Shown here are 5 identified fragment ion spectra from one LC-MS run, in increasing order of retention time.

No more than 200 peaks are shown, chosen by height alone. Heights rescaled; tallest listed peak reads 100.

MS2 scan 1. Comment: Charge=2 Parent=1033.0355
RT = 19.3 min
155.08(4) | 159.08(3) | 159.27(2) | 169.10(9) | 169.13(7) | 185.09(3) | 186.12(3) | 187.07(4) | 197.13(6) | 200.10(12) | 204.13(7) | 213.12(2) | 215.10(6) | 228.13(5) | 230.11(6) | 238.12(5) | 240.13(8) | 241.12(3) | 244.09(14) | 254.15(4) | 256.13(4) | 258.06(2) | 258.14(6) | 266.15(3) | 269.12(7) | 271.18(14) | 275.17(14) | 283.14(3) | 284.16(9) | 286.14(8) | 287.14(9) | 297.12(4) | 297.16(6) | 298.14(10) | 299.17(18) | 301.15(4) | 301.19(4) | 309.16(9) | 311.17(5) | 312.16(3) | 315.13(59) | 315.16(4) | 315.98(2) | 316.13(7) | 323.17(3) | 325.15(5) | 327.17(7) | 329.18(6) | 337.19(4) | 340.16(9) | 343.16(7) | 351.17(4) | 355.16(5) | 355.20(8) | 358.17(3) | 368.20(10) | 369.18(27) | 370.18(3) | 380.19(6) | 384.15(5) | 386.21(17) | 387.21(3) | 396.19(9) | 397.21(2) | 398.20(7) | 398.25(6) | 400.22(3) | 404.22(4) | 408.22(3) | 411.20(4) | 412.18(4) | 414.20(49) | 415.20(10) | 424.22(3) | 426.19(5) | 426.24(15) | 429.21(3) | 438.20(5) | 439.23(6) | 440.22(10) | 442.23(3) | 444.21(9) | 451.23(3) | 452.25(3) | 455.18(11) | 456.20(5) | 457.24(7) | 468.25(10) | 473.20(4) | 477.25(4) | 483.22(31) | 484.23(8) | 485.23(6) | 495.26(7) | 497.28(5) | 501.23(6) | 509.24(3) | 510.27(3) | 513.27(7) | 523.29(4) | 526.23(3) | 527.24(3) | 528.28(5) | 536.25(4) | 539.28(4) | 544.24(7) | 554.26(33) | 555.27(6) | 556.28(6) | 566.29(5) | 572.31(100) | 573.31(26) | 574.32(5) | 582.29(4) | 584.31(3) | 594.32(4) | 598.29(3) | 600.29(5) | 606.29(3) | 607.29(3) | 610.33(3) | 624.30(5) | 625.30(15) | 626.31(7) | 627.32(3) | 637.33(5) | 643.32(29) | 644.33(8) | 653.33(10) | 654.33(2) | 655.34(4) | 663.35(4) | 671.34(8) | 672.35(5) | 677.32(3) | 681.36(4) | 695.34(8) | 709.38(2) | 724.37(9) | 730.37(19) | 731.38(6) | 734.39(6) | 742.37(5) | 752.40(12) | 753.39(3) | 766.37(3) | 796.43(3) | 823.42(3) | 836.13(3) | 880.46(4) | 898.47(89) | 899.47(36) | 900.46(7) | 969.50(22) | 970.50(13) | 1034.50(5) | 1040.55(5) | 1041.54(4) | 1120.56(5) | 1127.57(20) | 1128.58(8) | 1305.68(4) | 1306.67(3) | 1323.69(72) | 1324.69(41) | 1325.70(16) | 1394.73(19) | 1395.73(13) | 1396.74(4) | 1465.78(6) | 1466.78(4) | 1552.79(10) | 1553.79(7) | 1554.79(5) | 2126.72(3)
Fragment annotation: y2 = 204.13, y3 = 275.17, y4 = 404.22, y6 = 572.31, y8 = 730.37, y10 = 898.47, y11 = 969.50, y12 = 1040.55, y13 = 1127.57, y15 = 1323.69, y16 = 1394.73, y17 = 1465.78, y18 = 1552.79, b2 = 215.10, b3 = 286.14, b4 = 343.16, b5 = 414.20, b6 = 513.27, b8 = 671.34, b9 = 742.37, y2-18 = 186.12, y4-18 = 386.21, y5-18 = 457.24, y10-18 = 880.46, y15-18 = 1305.68, b4-18 = 325.15, b5-18 = 396.19, b6-18 = 495.26, b7-18 = 582.29, b8-18 = 653.33, a3 = 258.14, a4 = 315.16, int SA = 159.08, int AP = 169.10, int PV-28 = 169.13, int DA = 187.07, int PV = 197.13, int AGA = 200.10, int GAV = 228.13, int SAA = 230.11, int PAS-18 = 238.12, int AAP = 240.13, int DAG = 244.09, int PAS = 256.13, int PVS-18 = 266.15, int PVS = 284.16, int PAE = 298.14, int AGAV = 299.17, int AAPA = 311.17, int DAGA = 315.13, int SAAP = 327.17, int AVSA = 329.18, int APVS = 355.20, int APAE = 369.18, int PASAP = 424.22, int DAGA iso1 = 316.13, int APAE iso1 = 370.18, y4-18 iso1 = 387.21, b5 iso1 = 415.20, y6 iso1 = 573.31, y6 iso2 = 574.32, b8-18 iso1 = 654.33, b8 iso1 = 672.35, y8 iso1 = 731.38, y10 iso1 = 899.47, y10 iso2 = 900.46, y11 iso1 = 970.50, y12 iso1 = 1041.54, y13 iso1 = 1128.58, y15-18 iso1 = 1306.67, y15 iso1 = 1324.69, y15 iso2 = 1325.70, y16 iso1 = 1395.73, y16 iso2 = 1396.74, y17 iso1 = 1466.78, y18 iso1 = 1553.79, y18 iso2 = 1554.79
Peptide: VDAGAVSAAPVSAAPASAPAEAGK, 99%
Precursor mass error: +3.7 ppm | Explained intensity: 64% | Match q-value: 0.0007 | Residues the ladder does not order: V1-D2, P10-V11, P15-A16, S17-A18, P19-A20, G23-K24

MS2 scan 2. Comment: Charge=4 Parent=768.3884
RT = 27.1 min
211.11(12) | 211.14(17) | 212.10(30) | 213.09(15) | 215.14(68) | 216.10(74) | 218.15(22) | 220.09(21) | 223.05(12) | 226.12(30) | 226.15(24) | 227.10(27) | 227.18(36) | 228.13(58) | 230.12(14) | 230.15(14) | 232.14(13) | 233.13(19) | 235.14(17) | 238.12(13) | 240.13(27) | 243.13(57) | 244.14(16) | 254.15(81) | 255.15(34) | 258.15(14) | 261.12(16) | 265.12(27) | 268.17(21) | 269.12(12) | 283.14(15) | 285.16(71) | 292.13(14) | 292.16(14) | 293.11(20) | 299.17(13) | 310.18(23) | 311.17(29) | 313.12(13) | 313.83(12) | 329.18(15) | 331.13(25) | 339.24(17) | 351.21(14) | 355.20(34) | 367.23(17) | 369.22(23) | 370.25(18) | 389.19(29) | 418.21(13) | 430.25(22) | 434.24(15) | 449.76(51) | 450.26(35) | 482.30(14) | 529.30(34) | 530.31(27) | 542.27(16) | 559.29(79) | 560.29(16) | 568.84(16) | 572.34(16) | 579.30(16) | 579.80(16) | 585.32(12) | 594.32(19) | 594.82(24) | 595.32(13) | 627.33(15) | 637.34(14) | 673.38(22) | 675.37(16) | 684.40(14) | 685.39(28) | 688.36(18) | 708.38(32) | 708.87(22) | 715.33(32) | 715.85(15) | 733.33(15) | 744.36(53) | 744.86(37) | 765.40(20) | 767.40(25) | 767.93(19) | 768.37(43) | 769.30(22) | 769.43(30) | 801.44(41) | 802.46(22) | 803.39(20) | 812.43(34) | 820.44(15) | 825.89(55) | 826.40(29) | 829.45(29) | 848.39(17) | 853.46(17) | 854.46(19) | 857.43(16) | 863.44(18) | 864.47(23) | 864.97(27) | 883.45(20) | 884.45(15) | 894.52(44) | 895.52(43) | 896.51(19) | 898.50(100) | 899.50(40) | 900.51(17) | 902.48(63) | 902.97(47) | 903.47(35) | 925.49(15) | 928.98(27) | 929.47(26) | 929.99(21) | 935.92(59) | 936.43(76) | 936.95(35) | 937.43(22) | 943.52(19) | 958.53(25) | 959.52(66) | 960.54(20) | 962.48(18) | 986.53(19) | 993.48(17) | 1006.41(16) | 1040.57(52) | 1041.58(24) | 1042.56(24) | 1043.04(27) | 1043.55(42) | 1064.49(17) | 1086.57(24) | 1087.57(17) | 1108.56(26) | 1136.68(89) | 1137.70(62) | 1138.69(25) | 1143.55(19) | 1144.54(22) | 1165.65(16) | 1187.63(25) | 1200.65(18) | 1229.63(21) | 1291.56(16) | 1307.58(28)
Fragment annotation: y4 = 430.25, y5 = 559.29, y9 = 1042.56, y10^2 = 579.30, y13^2 = 715.85, y14^2 = 744.36, y15^2 = 825.89, y17^2 = 935.92, y20^2 = 1064.49, y22^2 = 1143.55, b12 = 1086.57, y2-17 = 255.15, y5-17 = 542.27, b3-18 = 285.16, b9-17 = 854.46, b10-17 = 925.49, y5 iso1 = 560.29, y10^2 iso1 = 579.80, y14^2 iso1 = 744.86, y15^2 iso1 = 826.40, b12 iso1 = 1087.57
Peptide: SSKPGTLISASGIGYYGASDDRVLDESAPR at M+1, 90%
Explained intensity: 16% | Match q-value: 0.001 | Residues the ladder does not order: S1-I8, S9-A10, S11-G12, G14-Y15, A18-D20, R22-D25, S27-R30

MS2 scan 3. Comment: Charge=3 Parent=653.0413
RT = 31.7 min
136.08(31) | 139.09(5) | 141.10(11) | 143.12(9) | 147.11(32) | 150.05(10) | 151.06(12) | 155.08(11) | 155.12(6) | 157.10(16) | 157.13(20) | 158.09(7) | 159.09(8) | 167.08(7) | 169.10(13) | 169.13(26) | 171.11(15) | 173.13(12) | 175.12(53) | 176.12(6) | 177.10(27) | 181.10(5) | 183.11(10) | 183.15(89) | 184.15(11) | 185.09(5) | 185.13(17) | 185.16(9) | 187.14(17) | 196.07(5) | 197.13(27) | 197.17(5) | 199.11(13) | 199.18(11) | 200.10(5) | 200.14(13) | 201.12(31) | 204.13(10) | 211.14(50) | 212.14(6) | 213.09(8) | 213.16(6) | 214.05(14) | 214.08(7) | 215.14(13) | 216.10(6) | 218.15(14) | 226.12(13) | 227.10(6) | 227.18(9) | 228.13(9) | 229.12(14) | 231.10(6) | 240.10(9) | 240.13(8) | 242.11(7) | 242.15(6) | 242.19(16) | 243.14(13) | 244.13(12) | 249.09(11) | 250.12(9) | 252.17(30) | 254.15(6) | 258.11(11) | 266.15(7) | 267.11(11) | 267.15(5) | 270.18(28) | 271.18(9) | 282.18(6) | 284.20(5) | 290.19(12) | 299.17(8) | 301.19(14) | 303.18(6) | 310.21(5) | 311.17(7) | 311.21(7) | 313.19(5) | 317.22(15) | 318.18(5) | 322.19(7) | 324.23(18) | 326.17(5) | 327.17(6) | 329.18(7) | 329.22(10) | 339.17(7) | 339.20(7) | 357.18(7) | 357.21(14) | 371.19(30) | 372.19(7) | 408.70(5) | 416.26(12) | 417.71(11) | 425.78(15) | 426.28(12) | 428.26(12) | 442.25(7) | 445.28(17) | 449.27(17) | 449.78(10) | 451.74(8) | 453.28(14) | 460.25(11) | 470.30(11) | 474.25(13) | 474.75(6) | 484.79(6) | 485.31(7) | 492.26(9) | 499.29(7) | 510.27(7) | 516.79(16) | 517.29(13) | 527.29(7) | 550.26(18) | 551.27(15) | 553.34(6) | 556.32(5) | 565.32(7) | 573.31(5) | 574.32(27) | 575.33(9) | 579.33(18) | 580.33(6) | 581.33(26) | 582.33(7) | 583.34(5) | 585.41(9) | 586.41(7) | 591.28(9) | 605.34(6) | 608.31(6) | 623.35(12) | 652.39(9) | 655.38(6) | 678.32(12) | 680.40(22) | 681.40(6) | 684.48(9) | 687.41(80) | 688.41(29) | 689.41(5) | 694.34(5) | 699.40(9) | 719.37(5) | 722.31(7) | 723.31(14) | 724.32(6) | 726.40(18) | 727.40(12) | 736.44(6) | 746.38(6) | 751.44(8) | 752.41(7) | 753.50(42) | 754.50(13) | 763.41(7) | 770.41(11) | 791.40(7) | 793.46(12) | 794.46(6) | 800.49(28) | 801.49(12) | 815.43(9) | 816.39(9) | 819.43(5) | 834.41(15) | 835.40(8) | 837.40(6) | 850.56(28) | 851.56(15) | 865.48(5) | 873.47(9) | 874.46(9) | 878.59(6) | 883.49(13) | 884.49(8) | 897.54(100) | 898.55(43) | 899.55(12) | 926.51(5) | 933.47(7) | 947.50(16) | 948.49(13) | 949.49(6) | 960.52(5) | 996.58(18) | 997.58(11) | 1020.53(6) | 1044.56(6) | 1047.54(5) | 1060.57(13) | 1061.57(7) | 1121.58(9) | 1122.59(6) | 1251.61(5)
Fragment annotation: y1 = 147.11, y2 = 218.15, y3 = 317.22, y4 = 445.28, y5 = 574.32, y6 = 687.41, y7 = 800.49, y8 = 897.54, y8^2 = 449.27, b1 = 157.10, b2 = 270.18, b3 = 357.21, b5 = 591.28, b6 = 719.37, b7 = 834.41, b7^2 = 417.71, b8 = 947.50, b8^2 = 474.25, b9 = 1060.57, y2-18 = 200.14, y2-17 = 201.12, y4-17 = 428.26, b2-18 = 252.17, b3-18 = 339.20, b5-64 = 527.29, b6-64 = 655.38, b7-64 = 770.41, b7-18 = 816.39, b7-18^2 = 408.70, b8-64 = 883.49, b9-64 = 996.58, a2 = 242.19, a3 = 329.22, int QVA = 299.17, int LLP = 324.23, int EQV-18 = 339.17, int EQV = 357.18, int LEQ = 371.19, int KDLL = 470.30, int PILEQ = 581.33, int PILEQV = 680.40, b2 iso1 = 271.18, int LEQ iso1 = 372.19, y8^2 iso1 = 449.78, b8^2 iso1 = 474.75, y5 iso1 = 575.33, int PILEQ iso1 = 582.33, int PILEQ iso2 = 583.34, int PILEQV iso1 = 681.40, y6 iso1 = 688.41, y6 iso2 = 689.41, y7 iso1 = 801.49, y8 iso1 = 898.55, y8 iso2 = 899.55, b9-64 iso1 = 997.58, b9 iso1 = 1061.57
Peptide: [+27.9949]-KISSM[+15.9949]KDLLPILEQVAK, 90%
Precursor mass error: +2.8 ppm | Explained intensity: 38% | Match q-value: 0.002 | Residues the ladder does not order: S4-M5

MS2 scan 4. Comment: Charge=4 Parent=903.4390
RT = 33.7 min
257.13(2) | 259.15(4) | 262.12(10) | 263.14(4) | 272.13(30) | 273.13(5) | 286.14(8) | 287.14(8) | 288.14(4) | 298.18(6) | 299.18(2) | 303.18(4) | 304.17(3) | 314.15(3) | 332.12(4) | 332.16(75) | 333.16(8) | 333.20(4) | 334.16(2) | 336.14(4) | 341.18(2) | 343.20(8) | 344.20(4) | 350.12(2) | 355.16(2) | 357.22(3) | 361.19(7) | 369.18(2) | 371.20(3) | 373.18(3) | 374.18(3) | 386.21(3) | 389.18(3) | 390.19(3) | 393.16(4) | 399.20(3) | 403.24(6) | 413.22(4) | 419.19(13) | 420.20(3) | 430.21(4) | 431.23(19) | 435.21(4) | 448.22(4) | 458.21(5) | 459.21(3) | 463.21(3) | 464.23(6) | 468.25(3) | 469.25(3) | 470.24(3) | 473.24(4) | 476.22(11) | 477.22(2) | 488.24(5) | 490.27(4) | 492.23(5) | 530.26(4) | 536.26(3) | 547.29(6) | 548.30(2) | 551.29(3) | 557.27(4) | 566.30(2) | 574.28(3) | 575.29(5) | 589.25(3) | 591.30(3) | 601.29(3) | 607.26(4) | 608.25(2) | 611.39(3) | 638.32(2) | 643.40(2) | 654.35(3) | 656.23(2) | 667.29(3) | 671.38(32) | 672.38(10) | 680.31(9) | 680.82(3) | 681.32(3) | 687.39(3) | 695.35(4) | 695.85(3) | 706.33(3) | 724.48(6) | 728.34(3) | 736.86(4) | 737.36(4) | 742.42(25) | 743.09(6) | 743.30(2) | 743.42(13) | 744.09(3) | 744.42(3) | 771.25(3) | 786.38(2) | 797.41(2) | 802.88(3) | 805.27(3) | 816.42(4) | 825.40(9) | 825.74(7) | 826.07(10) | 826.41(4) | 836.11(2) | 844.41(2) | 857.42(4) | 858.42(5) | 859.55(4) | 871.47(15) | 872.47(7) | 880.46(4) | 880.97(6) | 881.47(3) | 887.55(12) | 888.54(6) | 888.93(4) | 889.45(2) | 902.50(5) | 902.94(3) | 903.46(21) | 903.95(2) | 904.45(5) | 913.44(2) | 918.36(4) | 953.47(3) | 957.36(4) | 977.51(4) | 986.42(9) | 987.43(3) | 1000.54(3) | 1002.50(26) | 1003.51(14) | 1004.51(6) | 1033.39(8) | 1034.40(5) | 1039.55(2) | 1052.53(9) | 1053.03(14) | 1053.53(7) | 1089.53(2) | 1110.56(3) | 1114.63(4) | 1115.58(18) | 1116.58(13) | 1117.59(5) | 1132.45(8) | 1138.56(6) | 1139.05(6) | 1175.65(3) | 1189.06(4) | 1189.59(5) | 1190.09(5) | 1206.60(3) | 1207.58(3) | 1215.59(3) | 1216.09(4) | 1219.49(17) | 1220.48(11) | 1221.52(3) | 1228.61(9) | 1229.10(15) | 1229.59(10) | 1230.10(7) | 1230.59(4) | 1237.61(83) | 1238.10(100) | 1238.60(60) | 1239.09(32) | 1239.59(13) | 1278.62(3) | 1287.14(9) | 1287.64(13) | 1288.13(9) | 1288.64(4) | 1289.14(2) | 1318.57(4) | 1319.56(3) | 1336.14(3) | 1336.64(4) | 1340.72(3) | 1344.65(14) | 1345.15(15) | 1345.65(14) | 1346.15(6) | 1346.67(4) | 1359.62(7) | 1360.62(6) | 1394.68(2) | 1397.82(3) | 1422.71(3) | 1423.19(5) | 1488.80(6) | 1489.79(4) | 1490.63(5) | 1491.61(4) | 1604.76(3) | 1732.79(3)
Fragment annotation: y6 = 671.38, y7 = 742.42, y8 = 871.47, y9 = 1002.50, y10 = 1115.58, y14 = 1488.80, y16^2 = 880.46, y19^2 = 1052.53, y21^2 = 1138.56, y22^2 = 1189.06, y23^2 = 1237.61, y23^3 = 825.40, y24^2 = 1287.14, y24^3 = 858.42, y25^2 = 1344.65, y27^2 = 1422.71, b3 = 332.16, b4 = 431.23, y6-17 = 654.35, y23-18^2 = 1228.61, y23-17^2 = 1229.10, y24-17^2 = 1278.62, y25-17^2 = 1336.14, b3-18 = 314.15, b4-18 = 413.22, b6-18 = 601.29, b12-18 = 1215.59, a3 = 304.17, a4 = 403.24, int GFG = 262.12, int GVD = 272.13, int VMG = 288.14, int VPT = 298.18, int MGF = 336.14, int TQL = 343.20, int MLV = 344.20, int GFGV = 361.19, int GVDV = 371.20, int IME = 374.18, int MGFG = 393.16, int FGVD = 419.19, int GVD iso1 = 273.13, int VPT iso1 = 299.18, int FGVD iso1 = 420.20, y6 iso1 = 672.38, y7 iso1 = 743.42, y7 iso2 = 744.42, y23^3 iso1 = 825.74, y23^3 iso2 = 826.07, y23^3 iso3 = 826.41, y8 iso1 = 872.47, y16^2 iso1 = 880.97, y16^2 iso2 = 881.47, y9 iso1 = 1003.51, y9 iso2 = 1004.51, y19^2 iso1 = 1053.03, y19^2 iso2 = 1053.53, y10 iso1 = 1116.58, y10 iso2 = 1117.59, y21^2 iso1 = 1139.05, y23-17^2 iso1 = 1229.59, y23^2 iso1 = 1238.10, y23^2 iso2 = 1238.60, y23^2 iso3 = 1239.09, y24^2 iso1 = 1287.64, y24^2 iso2 = 1288.13, y24^2 iso3 = 1288.64, y25-17^2 iso1 = 1336.64, y25^2 iso1 = 1345.15, y25^2 iso2 = 1345.65, y25^2 iso3 = 1346.15, y14 iso1 = 1489.79
Peptide: SMLVMGFGVDVPTGDTNERDSTGKIMEAPTQLGR at M+1, 90%
Explained intensity: 63% | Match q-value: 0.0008 | Residues the ladder does not order: S1-L3, M5-F7, G8-V9, G14-D15, T16-E18, R19-D20, S21-K24, P29-R34

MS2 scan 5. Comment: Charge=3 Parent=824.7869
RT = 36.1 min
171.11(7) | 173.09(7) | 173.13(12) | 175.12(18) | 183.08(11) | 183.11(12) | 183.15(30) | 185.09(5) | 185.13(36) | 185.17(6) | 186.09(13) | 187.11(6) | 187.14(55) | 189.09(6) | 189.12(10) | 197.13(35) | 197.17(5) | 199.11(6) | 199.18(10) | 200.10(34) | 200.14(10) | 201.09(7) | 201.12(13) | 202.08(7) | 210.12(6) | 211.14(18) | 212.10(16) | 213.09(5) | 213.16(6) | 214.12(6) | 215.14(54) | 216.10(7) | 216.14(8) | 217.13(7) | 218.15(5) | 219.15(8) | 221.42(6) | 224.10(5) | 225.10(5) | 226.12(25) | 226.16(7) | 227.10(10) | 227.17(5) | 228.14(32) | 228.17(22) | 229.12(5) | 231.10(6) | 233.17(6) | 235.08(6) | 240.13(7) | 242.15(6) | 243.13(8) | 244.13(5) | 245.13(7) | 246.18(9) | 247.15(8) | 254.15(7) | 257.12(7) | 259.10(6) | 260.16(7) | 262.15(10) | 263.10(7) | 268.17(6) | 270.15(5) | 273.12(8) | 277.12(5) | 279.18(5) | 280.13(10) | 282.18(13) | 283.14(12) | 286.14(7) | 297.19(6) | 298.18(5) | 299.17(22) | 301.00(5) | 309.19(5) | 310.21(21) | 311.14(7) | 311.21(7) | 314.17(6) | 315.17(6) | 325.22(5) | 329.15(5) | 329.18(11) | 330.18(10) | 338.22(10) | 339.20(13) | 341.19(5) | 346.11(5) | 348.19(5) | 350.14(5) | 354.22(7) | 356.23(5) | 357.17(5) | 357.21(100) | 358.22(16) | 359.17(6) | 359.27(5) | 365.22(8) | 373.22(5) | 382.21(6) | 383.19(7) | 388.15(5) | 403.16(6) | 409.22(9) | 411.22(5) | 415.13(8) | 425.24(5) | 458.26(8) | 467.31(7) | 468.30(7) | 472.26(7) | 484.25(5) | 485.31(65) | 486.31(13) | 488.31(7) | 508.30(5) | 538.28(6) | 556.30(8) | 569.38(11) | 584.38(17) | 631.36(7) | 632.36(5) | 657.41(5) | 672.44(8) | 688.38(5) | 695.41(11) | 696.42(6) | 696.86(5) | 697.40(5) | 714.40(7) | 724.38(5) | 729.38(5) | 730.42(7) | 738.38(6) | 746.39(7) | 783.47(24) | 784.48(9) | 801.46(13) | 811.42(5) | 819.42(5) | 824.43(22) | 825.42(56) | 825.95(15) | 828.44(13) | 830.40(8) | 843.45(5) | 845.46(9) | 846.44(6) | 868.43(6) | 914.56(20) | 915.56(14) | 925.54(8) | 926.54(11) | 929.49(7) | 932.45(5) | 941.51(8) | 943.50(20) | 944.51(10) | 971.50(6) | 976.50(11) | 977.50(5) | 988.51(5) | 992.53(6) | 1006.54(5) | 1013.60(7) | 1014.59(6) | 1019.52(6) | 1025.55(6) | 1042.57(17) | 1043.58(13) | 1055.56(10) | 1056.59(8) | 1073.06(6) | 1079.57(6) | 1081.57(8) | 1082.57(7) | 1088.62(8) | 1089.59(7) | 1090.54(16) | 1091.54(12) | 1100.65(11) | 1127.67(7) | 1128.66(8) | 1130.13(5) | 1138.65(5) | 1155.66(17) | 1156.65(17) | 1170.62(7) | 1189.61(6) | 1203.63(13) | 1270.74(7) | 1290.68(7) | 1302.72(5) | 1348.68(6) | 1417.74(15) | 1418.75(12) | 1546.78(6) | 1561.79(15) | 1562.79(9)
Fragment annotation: y2 = 189.12, y3 = 260.16, y4 = 357.21, y5 = 485.31, y6 = 584.38, y8 = 783.47, y12 = 1170.62, y20^2 = 1073.06, b2 = 215.14, b8 = 943.50, b8^2 = 472.26, b9 = 1042.57, b10 = 1155.66, b11 = 1302.72, b12 = 1417.74, b14 = 1561.79, y2-18 = 171.11, y3-18 = 242.15, y4-18 = 339.20, y7-17 = 695.41, y18-18^2 = 941.51, b2-18 = 197.13, b3-18 = 310.21, b4-17 = 425.24, b9-17 = 1025.55, b10-17 = 1138.65, a2 = 187.14, a10 = 1127.67, int PAG = 226.12, int GQA = 257.12, int SGQ = 273.12, int KPA = 297.19, int AQV = 299.17, int VKP = 325.22, int TIN = 329.18, int KPAG = 354.22, int QVK = 356.23, int INM = 359.17, int DSGQ = 388.15, b2 iso1 = 216.14, y4 iso1 = 358.22, y5 iso1 = 486.31, y7-17 iso1 = 696.42, y8 iso1 = 784.48, b8 iso1 = 944.51, b9 iso1 = 1043.58, b10 iso1 = 1156.65, b14 iso1 = 1562.79
Peptide: LTINMVDRVLFDSGQAQVKPAGL, 99%
Precursor mass error: +7.4 ppm | Explained intensity: 37% | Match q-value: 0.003 | Residues the ladder does not order: L1-T2, N4-R8, S13-G14, A16-Q17, G22-L23

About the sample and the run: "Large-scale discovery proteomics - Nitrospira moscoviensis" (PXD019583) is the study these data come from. organism=Nitrospira moscoviensis. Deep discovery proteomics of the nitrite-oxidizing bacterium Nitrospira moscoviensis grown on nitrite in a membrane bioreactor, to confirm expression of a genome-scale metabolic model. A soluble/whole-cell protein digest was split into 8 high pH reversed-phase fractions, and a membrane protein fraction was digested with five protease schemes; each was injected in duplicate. Proteolytic enzyme: trypsin. Instrument used: Q Exactive.